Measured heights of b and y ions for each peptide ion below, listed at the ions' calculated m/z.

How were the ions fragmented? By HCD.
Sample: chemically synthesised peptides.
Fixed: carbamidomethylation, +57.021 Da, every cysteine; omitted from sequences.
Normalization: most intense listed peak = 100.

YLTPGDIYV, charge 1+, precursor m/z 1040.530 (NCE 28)
peak(277.155, 9) = b2;
peak(378.202, 9) = b3;
peak(647.304, 15) = b6;
peak(663.335, 100) = y6;
peak(760.388, 14) = b7;
peak(764.383, 26) = y7

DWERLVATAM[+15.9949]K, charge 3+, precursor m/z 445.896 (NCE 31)
peak(147.113, 54) = y1;
peak(233.620, 4) = y4^2;
peak(294.148, 22) = y2;
peak(302.114, 23) = b2;
peak(350.674, 6) = b5^2;
peak(365.185, 29) = y3;
peak(453.266, 17) = y8^2;
peak(466.233, 46) = y4;
peak(517.787, 100) = y9^2;
peak(537.270, 74) = y5;
peak(587.257, 66) = b4;
peak(610.826, 11) = y10^2;
peak(636.339, 4) = y6;
peak(700.341, 73) = b5;
peak(799.410, 18) = b6;
peak(870.447, 6) = b7;
peak(1042.532, 4) = b9

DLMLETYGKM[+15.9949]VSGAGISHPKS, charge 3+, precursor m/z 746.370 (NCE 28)
peak(106.050, 10) = y1;
peak(229.118, 100) = b2;
peak(234.145, 9) = y2;
peak(331.198, 46) = y3;
peak(360.159, 88) = b3;
peak(363.201, 7) = y7^2;
peak(398.719, 6) = y8^2;
peak(427.230, 6) = y9^2;
peak(468.257, 6) = y4;
peak(470.746, 14) = y10^2;
peak(473.243, 25) = b4;
peak(520.280, 3) = y11^2;
peak(526.260, 6) = b9^2;
peak(555.289, 26) = y5;
peak(593.798, 4) = y12^2;
peak(599.778, 17) = b10^2;
peak(602.285, 16) = b5;
peak(657.845, 10) = y13^2;
peak(686.356, 38) = y14^2;
peak(692.828, 14) = b12^2;
peak(703.333, 11) = b6;
peak(721.339, 6) = b13^2;
peak(725.394, 59) = y7;
peak(767.888, 36) = y15^2;
peak(796.431, 15) = y8;
peak(818.412, 66) = y16^2;
peak(853.453, 50) = y9;
peak(866.396, 6) = b7;
peak(882.933, 92) = y17^2;
peak(923.418, 8) = b8;
peak(939.475, 95) = y18^2;
peak(940.485, 72) = y10;
peak(953.956, 8) = b18^2;
peak(1004.995, 55) = y19^2;
peak(1039.553, 8) = y11;
peak(1051.513, 9) = b9;
peak(1186.589, 5) = y12;
peak(1198.548, 11) = b10

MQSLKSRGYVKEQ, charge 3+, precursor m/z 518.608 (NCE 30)
peak(147.076, 14) = y1;
peak(260.106, 21) = b2;
peak(276.119, 3) = y2;
peak(347.138, 5) = b3;
peak(404.214, 5) = y3;
peak(416.229, 1) = b7^2;
peak(440.238, 1) = y7^2;
peak(483.754, 5) = y8^2;
peak(503.282, 2) = y4;
peak(547.801, 13) = y9^2;
peak(575.805, 3) = b10^2;
peak(604.343, 13) = y10^2;
peak(639.853, 9) = b11^2;
peak(647.859, 100) = y11^2;
peak(704.374, 10) = b12^2;
peak(711.889, 26) = y12^2;
peak(723.367, 1) = y6;
peak(966.500, 2) = y8;
peak(1094.595, 1) = y9

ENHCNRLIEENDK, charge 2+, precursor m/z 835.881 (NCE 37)
peak(147.113, 27) = y1;
peak(262.140, 100) = y2;
peak(376.183, 49) = y3;
peak(381.152, 25) = b3;
peak(406.167, 14) = b6^2;
peak(505.225, 18) = y4;
peak(634.268, 38) = y5;
peak(714.338, 15) = y11^2;
peak(811.326, 25) = b6;
peak(1166.537, 28) = b9;
peak(1290.611, 25) = y10

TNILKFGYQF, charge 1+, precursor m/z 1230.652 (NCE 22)
peak(216.098, 8) = b2;
peak(329.182, 53) = b3;
peak(442.266, 55) = b4;
peak(570.361, 23) = b5;
peak(661.298, 7) = y5;
peak(717.429, 98) = b6;
peak(774.451, 30) = b7;
peak(789.393, 66) = y6;
peak(902.477, 26) = y7;
peak(937.514, 91) = b8;
peak(1015.561, 12) = y8;
peak(1065.573, 100) = b9

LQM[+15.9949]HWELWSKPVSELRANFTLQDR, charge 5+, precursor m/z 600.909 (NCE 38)
peak(175.119, 91) = y1;
peak(242.150, 18) = b2;
peak(290.146, 10) = y2;
peak(389.185, 6) = b3;
peak(418.204, 24) = y3;
peak(421.187, 3) = b6^2;
peak(526.244, 7) = b4;
peak(531.289, 25) = y4;
peak(549.293, 5) = y14^3;
peak(560.797, 5) = y9^2;
peak(617.339, 38) = y10^2;
peak(632.336, 11) = y5;
peak(681.860, 5) = y11^2;
peak(725.376, 56) = y12^2;
peak(774.910, 31) = y13^2;
peak(779.405, 7) = y6;
peak(823.436, 100) = y14^2;
peak(841.366, 9) = b6;
peak(887.484, 7) = y15^2;
peak(893.448, 9) = y7;
peak(931.000, 12) = y16^2;
peak(954.450, 4) = b7;
peak(964.485, 16) = y8;
peak(1024.040, 4) = y17^2

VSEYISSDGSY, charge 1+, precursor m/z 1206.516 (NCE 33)
peak(182.081, 12) = y1;
peak(187.108, 26) = b2;
peak(269.113, 12) = y2;
peak(316.150, 92) = b3;
peak(326.135, 10) = y3;
peak(441.162, 7) = y4;
peak(479.214, 100) = b4;
peak(528.194, 9) = y5;
peak(592.298, 19) = b5;
peak(615.226, 20) = y6;
peak(679.330, 6) = b6;
peak(728.310, 10) = y7;
peak(881.389, 2) = b8;
peak(891.373, 2) = y8;
peak(938.410, 2) = b9